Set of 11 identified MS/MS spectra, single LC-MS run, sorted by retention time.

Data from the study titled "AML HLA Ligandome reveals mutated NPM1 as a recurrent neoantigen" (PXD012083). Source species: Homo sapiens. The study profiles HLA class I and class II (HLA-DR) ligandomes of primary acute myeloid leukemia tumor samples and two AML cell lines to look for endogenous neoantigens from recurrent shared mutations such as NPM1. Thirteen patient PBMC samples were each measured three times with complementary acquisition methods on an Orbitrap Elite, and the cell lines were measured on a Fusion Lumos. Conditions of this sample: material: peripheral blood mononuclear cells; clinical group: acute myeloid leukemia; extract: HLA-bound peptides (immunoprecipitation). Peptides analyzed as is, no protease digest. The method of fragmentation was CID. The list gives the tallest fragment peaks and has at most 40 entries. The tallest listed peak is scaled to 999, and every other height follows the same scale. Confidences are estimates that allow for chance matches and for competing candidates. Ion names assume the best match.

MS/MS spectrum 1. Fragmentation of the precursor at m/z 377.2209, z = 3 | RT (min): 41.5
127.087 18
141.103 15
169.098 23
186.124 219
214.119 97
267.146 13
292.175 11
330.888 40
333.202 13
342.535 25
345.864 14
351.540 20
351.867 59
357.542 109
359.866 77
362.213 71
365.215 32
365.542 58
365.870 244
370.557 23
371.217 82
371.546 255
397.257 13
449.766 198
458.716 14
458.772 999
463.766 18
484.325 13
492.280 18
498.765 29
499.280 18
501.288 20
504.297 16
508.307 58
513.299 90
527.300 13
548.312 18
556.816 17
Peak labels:
  186.124 a2
  214.119 b2
  267.146 b4++
  371.217 p-H2O+++
  371.546 p-NH3+++
  397.257 y3
  449.766 y7-H2O++
  458.772 y7++
  492.280 b8++
  508.307 y8++
Call: NVYRVTIHK (99%)
Theoretical neutral mass: 1128.6404 Da | Matched intensity: 64% | Protein match: Pre-mRNA-processing-splicing factor 8 (PRPF8, Q6P2Q9) | Observed mass: 1128.641 Da

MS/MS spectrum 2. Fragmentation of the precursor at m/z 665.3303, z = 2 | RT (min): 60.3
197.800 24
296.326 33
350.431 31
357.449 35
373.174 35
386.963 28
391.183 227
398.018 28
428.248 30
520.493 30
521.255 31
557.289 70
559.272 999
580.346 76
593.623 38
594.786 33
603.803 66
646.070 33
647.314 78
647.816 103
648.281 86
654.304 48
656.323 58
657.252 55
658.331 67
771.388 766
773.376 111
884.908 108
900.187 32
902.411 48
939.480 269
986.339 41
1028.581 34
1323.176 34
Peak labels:
  373.174 y4-H2O
  391.183 y4
  428.248 b4
  557.289 b5
  559.272 y6
  603.803 b12-H2O++
  654.304 b6-H2O
  656.323 p-H2O++
  771.388 b7
  773.376 y8
  902.411 y9
  939.480 b9
Call: ADKIEDVPAPSTS (90%)
Theoretical neutral mass: 1328.6460 Da | Matched intensity: 72% | Protein match: Nuclear autoantigenic sperm protein (NASP, P49321) | Observed mass: 1328.646 Da

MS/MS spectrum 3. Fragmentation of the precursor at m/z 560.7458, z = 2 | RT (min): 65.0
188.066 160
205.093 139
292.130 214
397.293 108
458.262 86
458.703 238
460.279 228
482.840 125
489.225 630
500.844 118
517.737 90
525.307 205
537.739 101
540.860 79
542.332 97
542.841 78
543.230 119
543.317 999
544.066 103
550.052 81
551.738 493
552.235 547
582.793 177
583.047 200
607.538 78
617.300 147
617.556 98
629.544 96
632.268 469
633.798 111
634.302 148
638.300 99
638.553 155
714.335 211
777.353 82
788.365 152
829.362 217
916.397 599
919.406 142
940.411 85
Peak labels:
  205.093 y1
  292.130 y2
  458.703 b8++
  489.225 b4
  551.738 p-H2O++
  552.235 p-NH3++
  632.268 y5
  714.335 b6
  788.365 y6
  829.362 b7
  916.397 b8
  919.406 y7
Call: SNMRPQDSW (99%)
Theoretical neutral mass: 1119.4767 Da | Matched intensity: 49% | Protein match: 5'-3' exoribonuclease 2 (XRN2, Q9H0D6) | Observed mass: 1119.477 Da

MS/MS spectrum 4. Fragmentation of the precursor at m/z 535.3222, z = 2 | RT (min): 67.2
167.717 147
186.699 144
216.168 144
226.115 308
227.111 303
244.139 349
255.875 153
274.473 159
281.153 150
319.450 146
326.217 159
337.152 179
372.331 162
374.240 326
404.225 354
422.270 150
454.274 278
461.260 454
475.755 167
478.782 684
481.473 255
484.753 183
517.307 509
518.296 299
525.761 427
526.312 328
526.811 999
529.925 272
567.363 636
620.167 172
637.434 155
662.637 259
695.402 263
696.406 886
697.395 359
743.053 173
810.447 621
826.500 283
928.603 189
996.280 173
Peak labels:
  227.111 b2-NH3
  244.139 b2
  374.240 y3
  454.274 b4
  461.260 b8-NH3++
  526.312 p-H2O++
  526.811 p-NH3++
  567.363 b5
  696.406 b6
  810.447 b7
  826.500 y7
Call: SRPLLENKL (98%)
Theoretical neutral mass: 1068.6291 Da | Matched intensity: 44% | Protein match: U2 snRNP-associated SURP motif-containing protein (U2SURP, O15042) | Observed mass: 1068.630 Da

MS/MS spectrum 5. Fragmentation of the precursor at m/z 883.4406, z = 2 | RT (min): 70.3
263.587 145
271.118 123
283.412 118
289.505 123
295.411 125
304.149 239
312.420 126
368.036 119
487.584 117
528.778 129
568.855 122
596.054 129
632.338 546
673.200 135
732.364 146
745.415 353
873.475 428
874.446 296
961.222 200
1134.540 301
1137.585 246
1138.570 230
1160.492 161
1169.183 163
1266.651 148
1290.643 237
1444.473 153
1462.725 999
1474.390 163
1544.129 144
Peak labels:
  304.149 y3
  632.338 y6
  745.415 y7
  873.475 y8
  1134.540 b11
  1137.585 y10
  1290.643 b12
  1462.725 b14
Call: AASGDVQTYQIRTAPTS (90%)
Theoretical neutral mass: 1764.8642 Da | Matched intensity: 50% | Protein match: Cyclic AMP-responsive element-binding protein 1 (CREB1, P16220) | Observed mass: 1764.867 Da

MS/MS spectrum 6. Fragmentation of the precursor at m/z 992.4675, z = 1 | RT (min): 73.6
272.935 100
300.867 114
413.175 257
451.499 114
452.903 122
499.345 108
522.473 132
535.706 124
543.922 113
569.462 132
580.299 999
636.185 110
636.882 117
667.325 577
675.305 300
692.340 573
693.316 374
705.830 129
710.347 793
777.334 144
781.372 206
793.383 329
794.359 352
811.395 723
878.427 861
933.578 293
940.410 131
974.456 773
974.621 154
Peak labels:
  413.175 b4
  580.299 y5
  667.325 y6
  692.340 b7-H2O
  693.316 b7-NH3
  710.347 b7
  781.372 y7
  793.383 b8-H2O
  811.395 b8
  878.427 y8
  974.456 p-H2O
Call: NPNSPSITY (99%)
Theoretical neutral mass: 991.4611 Da | Matched intensity: 70% | Protein match: Enhancer of rudimentary homolog (ERH, P84090) | Observed mass: 991.460 Da

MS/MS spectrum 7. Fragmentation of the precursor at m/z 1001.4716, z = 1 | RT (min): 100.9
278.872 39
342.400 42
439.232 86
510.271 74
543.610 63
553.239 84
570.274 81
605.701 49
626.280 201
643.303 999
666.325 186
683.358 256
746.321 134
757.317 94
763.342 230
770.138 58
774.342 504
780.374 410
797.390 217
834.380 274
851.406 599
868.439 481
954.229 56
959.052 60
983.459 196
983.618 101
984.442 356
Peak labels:
  439.232 internal PNLN
  510.271 internal PNLNA
  553.239 b5-NH3
  570.274 b5
  626.280 y6-NH3
  643.303 y6
  666.325 b6-NH3
  683.358 b6
  757.317 y7-NH3
  774.342 y7
  780.374 b7-NH3
  797.390 b7
  851.406 b8-NH3
  868.439 b8
  983.459 p-H2O
  984.442 p-NH3
Call: LNMPNLNAD (99%)
Theoretical neutral mass: 1000.4648 Da | Matched intensity: 81% | Protein match: Immunoglobulin G-binding protein A (spa, P38507) | Observed mass: 1000.464 Da

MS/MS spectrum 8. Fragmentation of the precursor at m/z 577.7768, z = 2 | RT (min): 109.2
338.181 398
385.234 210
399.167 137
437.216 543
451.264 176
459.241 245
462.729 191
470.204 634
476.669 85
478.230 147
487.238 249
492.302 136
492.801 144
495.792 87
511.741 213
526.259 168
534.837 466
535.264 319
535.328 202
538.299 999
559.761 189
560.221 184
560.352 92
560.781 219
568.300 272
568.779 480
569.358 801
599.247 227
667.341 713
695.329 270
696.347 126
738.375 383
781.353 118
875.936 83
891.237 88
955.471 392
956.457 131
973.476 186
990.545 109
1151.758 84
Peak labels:
  338.181 y2
  399.167 b3-H2O
  451.264 y3
  462.729 y7++
  470.204 b4-H2O
  478.230 b8-H2O++
  487.238 b8++
  538.299 y4
  568.779 p-H2O++
  599.247 b5-H2O
  667.341 y5
  738.375 y6
  955.471 b8-H2O
  956.457 b8-NH3
  973.476 b8
Call: ETWAESLRY (99%)
Theoretical neutral mass: 1153.5404 Da | Matched intensity: 50% | Protein match: Centrosomal protein of 78 kDa (CEP78, Q5JTW2) | Observed mass: 1153.539 Da

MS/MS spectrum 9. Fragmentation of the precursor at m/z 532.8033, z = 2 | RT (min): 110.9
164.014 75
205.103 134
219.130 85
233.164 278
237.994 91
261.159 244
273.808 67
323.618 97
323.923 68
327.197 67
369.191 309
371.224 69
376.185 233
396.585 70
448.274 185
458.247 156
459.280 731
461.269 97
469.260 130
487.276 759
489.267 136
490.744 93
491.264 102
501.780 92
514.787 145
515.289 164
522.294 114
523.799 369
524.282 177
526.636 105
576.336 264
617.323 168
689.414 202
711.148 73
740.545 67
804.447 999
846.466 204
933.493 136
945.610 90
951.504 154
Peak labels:
  219.130 y2
  233.164 a2
  261.159 b2
  376.185 b3
  448.274 y4
  458.247 b8-H2O++
  461.269 a4
  489.267 b4
  523.799 p-H2O++
  524.282 p-NH3++
  576.336 y5
  617.323 b5
  689.414 y6
  804.447 y7
  846.466 b7
  933.493 b8
  951.504 y8
Call: IFDLQKTSL (99%)
Theoretical neutral mass: 1063.5914 Da | Matched intensity: 52% | Protein match: Multiple C2 and transmembrane domain-containing protein 2 (MCTP2, Q6DN12) | Observed mass: 1063.592 Da

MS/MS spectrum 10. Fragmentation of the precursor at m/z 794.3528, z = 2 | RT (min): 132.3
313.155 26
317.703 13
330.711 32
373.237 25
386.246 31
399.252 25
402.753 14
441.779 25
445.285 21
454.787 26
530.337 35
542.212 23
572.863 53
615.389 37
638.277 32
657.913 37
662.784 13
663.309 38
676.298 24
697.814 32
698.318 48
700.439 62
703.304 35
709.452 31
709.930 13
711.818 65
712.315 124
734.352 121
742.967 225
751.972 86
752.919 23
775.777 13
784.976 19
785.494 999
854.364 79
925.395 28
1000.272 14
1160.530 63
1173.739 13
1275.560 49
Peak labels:
  313.155 y2
  542.212 internal PDDVD
  638.277 b11++
  663.309 b5
  703.304 b12-NH3++
  711.818 b12++
  734.352 b6
  854.364 y7
  925.395 y8
  1160.530 b10
  1275.560 b11
Call: YRDLDAPDDVDFF (90%)
Theoretical neutral mass: 1586.6889 Da | Matched intensity: 21% | Protein match: Serrate RNA effector molecule homolog (SRRT, Q9BXP5) | Observed mass: 1586.691 Da

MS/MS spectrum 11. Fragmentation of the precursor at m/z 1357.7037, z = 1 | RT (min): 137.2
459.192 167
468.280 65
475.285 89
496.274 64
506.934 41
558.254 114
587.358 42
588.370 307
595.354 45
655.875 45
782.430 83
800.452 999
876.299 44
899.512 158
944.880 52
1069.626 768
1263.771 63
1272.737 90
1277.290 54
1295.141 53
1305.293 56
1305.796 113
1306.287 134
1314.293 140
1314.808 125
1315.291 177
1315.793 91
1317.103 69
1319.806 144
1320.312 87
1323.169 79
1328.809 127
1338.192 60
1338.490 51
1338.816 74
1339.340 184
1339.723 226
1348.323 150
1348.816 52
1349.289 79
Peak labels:
  459.192 b4
  475.285 y5
  496.274 internal PDIAV
  558.254 b5
  588.370 y6
  782.430 y8-H2O
  800.452 y8
  899.512 y9
  1069.626 y11
Call: [Acetyl]-MDGIVPDIAVGTK (90%)
Theoretical neutral mass: 1356.6959 Da | Matched intensity: 49% | Protein match: Polypyrimidine tract-binding protein 1 (PTBP1, P26599) | Observed mass: 1356.696 Da